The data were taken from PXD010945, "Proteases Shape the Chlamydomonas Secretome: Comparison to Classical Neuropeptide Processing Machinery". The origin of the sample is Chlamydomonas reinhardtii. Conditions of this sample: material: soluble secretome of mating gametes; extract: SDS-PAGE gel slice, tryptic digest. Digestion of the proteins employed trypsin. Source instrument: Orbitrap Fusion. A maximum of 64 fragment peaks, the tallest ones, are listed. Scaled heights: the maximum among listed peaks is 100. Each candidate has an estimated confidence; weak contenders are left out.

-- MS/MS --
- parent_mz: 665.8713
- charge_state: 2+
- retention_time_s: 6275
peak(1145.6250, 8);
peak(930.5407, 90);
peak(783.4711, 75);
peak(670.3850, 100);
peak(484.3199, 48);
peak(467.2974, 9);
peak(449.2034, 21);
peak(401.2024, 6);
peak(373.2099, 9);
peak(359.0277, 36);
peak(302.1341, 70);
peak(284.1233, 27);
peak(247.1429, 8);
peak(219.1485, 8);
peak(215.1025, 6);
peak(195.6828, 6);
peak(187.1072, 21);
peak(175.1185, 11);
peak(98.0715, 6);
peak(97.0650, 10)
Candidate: VSDVFLGEPVLR
How sure: 0.99
Modifications: none
Backbone bonds with an ion: 7 of 11
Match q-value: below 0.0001
Organism: Chlamydomonas reinhardtii
Fragment matches: y1 175.1185 | y4 484.3199 | y6 670.3850 | y7 783.4711 | y8 930.5407 | b2 187.1072 | b3 302.1341 | b4 401.2024 | y4-NH3 467.2974 | b3-H2O 284.1233 | a4 373.2099 | internal DV 215.1025 | internal VF-CO 219.1485 | internal VF 247.1429 | internal SDVF 449.2034